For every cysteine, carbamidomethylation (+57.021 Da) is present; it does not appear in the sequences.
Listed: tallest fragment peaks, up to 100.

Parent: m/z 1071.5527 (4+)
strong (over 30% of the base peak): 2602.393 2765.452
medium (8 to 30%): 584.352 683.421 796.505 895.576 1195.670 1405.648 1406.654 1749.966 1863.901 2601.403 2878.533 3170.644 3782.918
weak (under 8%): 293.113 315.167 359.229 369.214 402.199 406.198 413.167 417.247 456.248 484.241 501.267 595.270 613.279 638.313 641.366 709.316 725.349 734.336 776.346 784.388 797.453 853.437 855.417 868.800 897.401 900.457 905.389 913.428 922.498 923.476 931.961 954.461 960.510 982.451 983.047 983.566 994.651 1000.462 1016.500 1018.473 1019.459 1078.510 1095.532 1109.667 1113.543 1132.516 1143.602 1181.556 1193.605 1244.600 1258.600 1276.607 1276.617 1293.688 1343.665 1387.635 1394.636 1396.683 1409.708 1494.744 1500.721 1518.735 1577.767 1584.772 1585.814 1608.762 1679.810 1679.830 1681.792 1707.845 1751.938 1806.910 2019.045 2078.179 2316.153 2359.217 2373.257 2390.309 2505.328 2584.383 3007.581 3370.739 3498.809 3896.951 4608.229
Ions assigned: y5 at 584.35, y6 +V at 683.42, y7 +L at 796.51, y8 +V at 895.58, y9 +V at 994.65, y10 +D at 1109.67, y16 at 1749.97, y18^2 +SK at 983.05, y19 +L at 2078.18, y22 +PSQ at 2390.31, y22^2 at 1195.67, y22^3 at 797.45, y23 +D at 2505.33, y24 +P at 2602.39, y25 +Y at 2765.45, y25^3 at 922.50, y26 +L at 2878.53, y27 +E at 3007.58, y28 +Y at 3170.64, y28^2 at 1585.81, y30 +SI at 3370.74, y34 at 3782.92, y35 +N at 3896.95, b5 at 501.27, b8 +PDA at 784.39, b9 +E at 913.43, b10 +S at 1000.46, b11 +I at 1113.54, b12 +Y at 1276.61, b13 +E at 1405.65, b14 +L at 1518.74, b15 +Y at 1681.79, y22-17 at 2373.26, y24-18 at 2584.38, b4-18 at 369.21, b5-17 at 484.24, b10-18 at 982.45, b11-18 at 1095.53, b12-18 at 1258.60, b13-18 at 1387.64, b14-18 at 1500.72, int. YE at 293.11, int. SLN at 315.17, int. SSLN at 402.20, int. IYE at 406.20, int. PDAE at 413.17, int. PDAESI at 613.28, int. PDPSQL at 638.31, int. PSQLSK at 641.37, b13 13C at 1406.65
Possible sequences:
1. VSSLNPDAESIYELYPDPSQLSKPGSVWNDVVLVPSRPK - firm
Formula: C193H300N48O62 | Matched intensity: 73% | Bonds covered: 21 of 38 | Observed mass: 4282.182 Da

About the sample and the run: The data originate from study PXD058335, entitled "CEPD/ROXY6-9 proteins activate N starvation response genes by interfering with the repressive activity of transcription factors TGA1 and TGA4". Species of origin: Arabidopsis thaliana. The sample: strain: Col-0; material: root; treatment: biotin 150 µM, 1 h; extract: streptavidin pull-down of biotinylated proteins. Proteolytic enzyme: trypsin. MS instrument: Q Exactive HF. Peaks come from MaxQuant's processed lists, in which most multiply charged fragments are given as 1+.